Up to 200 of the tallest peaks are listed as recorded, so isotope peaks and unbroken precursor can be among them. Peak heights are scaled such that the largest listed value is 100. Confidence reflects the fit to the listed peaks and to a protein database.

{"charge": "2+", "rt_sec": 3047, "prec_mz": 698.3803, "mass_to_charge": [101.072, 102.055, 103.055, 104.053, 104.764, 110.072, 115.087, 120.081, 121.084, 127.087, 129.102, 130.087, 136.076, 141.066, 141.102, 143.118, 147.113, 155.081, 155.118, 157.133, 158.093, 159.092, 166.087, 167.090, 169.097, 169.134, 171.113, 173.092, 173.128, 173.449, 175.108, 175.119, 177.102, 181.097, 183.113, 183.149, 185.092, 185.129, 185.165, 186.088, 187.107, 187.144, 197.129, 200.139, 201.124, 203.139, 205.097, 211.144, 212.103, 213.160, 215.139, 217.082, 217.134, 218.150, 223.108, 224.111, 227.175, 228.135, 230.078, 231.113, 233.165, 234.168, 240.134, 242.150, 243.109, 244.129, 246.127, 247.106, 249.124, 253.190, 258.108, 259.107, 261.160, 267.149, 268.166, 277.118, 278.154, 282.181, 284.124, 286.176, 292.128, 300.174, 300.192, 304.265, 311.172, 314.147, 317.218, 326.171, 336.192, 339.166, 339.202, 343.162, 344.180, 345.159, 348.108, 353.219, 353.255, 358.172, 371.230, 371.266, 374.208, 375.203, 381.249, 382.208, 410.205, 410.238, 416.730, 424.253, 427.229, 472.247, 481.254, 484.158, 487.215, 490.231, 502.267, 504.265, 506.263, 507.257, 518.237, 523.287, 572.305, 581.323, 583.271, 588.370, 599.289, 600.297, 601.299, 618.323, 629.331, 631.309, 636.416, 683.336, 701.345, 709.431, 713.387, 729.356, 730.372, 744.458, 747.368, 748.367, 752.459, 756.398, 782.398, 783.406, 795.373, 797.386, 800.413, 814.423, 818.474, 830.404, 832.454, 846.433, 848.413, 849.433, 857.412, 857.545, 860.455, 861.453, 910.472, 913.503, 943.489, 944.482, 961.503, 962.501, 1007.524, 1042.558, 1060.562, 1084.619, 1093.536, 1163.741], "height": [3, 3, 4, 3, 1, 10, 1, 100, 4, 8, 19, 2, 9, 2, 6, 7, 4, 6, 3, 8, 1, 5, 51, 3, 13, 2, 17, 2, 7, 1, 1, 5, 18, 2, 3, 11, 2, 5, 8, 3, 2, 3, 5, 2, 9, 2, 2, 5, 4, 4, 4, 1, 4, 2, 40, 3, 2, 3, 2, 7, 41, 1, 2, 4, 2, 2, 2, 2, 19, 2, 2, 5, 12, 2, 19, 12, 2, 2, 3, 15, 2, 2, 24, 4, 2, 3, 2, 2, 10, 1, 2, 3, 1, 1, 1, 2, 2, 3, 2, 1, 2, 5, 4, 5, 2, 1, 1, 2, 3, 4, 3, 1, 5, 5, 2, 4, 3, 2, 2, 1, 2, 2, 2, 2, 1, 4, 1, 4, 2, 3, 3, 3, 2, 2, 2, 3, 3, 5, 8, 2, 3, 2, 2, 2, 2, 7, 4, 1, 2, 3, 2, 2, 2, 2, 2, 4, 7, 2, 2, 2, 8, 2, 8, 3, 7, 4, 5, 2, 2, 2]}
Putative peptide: FINDKEITVIGF, probability 0.99
Monoisotopic mass: 1394.7446 Da; Precursor mass error: +1.1 ppm; Explained intensity: 49%; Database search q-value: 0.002; Neutral mass: 1394.746 Da
Matched peaks: F immonium (120.08), y_1 (166.09), a_2 (233.17), y_2 (223.11), internal IG (171.11), b_2 (261.16), y_3 (336.19), internal TV (201.12), b_8-18 (943.49), b_8 (961.50), b_6 (747.37), internal VI-28 (185.17), internal IG-28 (143.12), internal TV-28 (173.13), b_7 (860.46), internal IT-18 (197.13), internal NDKE (487.22), b_4 (490.23), b_9 (1060.56), b_3 (375.20), internal IT (215.14), b_5 (618.32), F immonium isotope (121.08), b_8-18(2+) (472.25), b_9-18 (1042.56), internal VI (213.16), internal TV-18 (183.11), b_8 isotope (962.50), internal NDK (358.17), y_2 isotope (224.11), E immonium (102.06), y_1 isotope (167.09), internal IND (343.16), internal IT-28 (187.14), b_6-18 (729.36), internal IN (228.14), b_8(2+) (481.25), internal EIT-18 (326.17), internal KEI-18 (353.22), a_7 (832.45), internal DK (244.13), y_2-18 (205.10), internal IN-28 (200.14), internal KEI (371.23), b_6 isotope (748.37), internal ND (230.08), b_7 isotope (861.45), internal EIT (344.18), a_2 isotope (234.17)

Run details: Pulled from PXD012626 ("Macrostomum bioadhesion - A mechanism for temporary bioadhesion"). organism=Macrostomum lignano. Digestion enzyme: trypsin. Recorded with HCD fragmentation (instrument: Q Exactive).